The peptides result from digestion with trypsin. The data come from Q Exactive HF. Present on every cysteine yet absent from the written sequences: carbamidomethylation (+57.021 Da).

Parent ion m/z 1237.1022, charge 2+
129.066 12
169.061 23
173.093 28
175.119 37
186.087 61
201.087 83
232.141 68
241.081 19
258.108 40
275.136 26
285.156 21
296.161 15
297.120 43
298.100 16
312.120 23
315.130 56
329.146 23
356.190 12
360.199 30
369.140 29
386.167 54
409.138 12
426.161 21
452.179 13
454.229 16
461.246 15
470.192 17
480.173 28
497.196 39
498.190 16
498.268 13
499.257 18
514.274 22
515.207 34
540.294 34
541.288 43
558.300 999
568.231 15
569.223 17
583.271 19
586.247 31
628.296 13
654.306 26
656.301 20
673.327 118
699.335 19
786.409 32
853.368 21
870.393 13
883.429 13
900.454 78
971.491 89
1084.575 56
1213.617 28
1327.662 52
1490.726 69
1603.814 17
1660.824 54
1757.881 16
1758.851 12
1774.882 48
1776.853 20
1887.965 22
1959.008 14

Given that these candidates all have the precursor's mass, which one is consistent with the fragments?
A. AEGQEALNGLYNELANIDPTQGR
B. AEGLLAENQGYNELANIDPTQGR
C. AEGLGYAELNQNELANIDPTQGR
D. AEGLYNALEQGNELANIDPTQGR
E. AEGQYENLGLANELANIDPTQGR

Answer: A (AEGQEALNGLYNELANIDPTQGR). The b and y ions that match come to 25 for A, 15 for B, 14 for C, 14 for D and 15 for E.

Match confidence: high
Interpreted peaks: y(1) 175.119, y(2) 232.141, y(3) 360.199, y(4) 461.246, y(5) 558.300, y(6) 673.327, y(7) 786.409, y(8) 900.454, y(9) 971.491, y(10) 1084.575, y(11) 1213.617, y(12) 1327.662, y(13) 1490.726, y(14) 1603.814, y(15) 1660.824, y(16) 1774.882, y(17) 1887.965, y(18) 1959.008, b(2) 201.087, b(3) 258.108, b(4) 386.167, b(5) 515.207, b(6) 586.247, b(7) 699.335, b(9) 870.393, y(5)-H2O 540.294, y(6)-NH3 656.301, y(8)-NH3 883.429, b(4)-NH3 369.140, b(5)-H2O 497.196, b(6)-H2O 568.231, b(6)-NH3 569.223, b(9)-NH3 853.368, a(2) 173.093, internal-GQ 186.087, internal-LNG 285.156, internal-EGQ-H2O 297.120, internal-EGQ 315.130, internal-QEA 329.146, internal-ALNG 356.190